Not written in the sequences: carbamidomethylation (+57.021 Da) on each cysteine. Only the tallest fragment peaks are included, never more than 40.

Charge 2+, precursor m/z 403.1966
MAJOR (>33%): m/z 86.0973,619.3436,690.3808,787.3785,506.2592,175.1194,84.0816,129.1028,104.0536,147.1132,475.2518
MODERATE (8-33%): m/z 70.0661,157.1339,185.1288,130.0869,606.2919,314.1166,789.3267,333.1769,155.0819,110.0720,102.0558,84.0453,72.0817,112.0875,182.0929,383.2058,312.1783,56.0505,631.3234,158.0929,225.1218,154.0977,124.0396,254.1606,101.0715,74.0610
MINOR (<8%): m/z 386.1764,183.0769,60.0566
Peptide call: QAMAAGEK
How sure: confident
Formula: C32H56N10O12S
Precursor error: -1.7 ppm
Share of listed intensity explained: 34%
Backbone bonds with an ion: 4 of 7
Measured neutral mass: 804.379 Da
Interpreted peaks:
84.0453 → Imm-E-H2O
84.0816 → Imm-K-NH3
101.0715 → a1
102.0558 → Imm-E
104.0536 → Imm-M
129.1028 → y1-H2O
130.0869 → y1-NH3
147.1132 → y1
182.0929 → b2-H2O
183.0769 → b2-NH3
314.1166 → b3-NH3
333.1769 → y3
475.2518 → y5
606.2919 → y6

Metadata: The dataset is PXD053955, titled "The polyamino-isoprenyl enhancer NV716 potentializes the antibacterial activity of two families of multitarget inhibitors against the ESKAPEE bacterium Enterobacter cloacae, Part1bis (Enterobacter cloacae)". Origin (species): Enterobacter cloacae. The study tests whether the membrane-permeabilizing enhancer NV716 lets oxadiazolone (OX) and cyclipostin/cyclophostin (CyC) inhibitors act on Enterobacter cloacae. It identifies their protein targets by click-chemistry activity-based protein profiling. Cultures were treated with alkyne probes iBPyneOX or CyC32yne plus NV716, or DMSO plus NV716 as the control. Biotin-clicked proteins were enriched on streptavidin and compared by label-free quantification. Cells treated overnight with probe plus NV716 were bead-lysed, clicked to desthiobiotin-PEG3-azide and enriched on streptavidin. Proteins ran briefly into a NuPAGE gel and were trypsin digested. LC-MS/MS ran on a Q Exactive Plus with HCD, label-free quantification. Experimental condition: strain: ATCC 23355; material: cell lysate; extract: streptavidin enrichment of click-labelled proteins. The protease here was trypsin. Instrument = Q Exactive Plus. Fragment peaks have been charge-reduced to 1+ wherever their charge could be determined.